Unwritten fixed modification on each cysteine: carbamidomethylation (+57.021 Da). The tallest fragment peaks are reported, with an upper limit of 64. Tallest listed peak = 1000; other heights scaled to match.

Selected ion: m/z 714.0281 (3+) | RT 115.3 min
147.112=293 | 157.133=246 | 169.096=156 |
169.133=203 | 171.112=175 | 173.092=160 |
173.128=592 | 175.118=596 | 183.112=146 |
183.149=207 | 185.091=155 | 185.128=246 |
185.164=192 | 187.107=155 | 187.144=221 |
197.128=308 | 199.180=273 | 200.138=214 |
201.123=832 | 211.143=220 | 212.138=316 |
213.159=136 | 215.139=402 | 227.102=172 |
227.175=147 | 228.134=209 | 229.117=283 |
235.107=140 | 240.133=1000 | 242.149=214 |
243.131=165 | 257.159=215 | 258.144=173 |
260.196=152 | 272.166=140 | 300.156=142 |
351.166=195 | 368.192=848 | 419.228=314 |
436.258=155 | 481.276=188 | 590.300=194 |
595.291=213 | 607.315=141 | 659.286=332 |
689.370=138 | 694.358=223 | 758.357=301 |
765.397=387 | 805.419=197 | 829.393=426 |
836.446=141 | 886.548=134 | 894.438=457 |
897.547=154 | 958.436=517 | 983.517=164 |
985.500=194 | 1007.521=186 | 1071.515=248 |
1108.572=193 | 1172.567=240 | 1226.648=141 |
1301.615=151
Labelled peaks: 240.133 b2, 368.192 b3, 175.118 y1, 958.436 y8, 894.438 y8-CH4SO, 829.393 y7, 765.397 y7-CH4SO, 659.286 y5, 212.138 a2, 758.357 y6, 1071.515 y9, 1172.567 y10, 694.358 y6-CH4SO, 595.291 y5-CH4SO, 351.166 b3-NH3, 1108.572 y10-CH4SO, 481.276 b4, 1007.521 y9-CH4SO, 258.144 int(IGS), 1301.615 y11, 300.156 int(EAV), 607.315 b6-H2O
Match: (+26)-VNQIGSLTETLEAVEM(ox)AHR, probability 0.85
Modified residues: an acetaldehyde adduct on the N-terminus and oxidation on M16 | Monoisotopic mass: 2139.0630 Da | Mass error: -0.3 ppm | Measured neutral mass: 2139.062 Da | Order not shown by the fragments: V1-N2, G5-T8, E15-H18

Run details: The proteins had been digested by trypsin. For these measurements the instrument was Q Exactive Plus and fragmentation was done by HCD.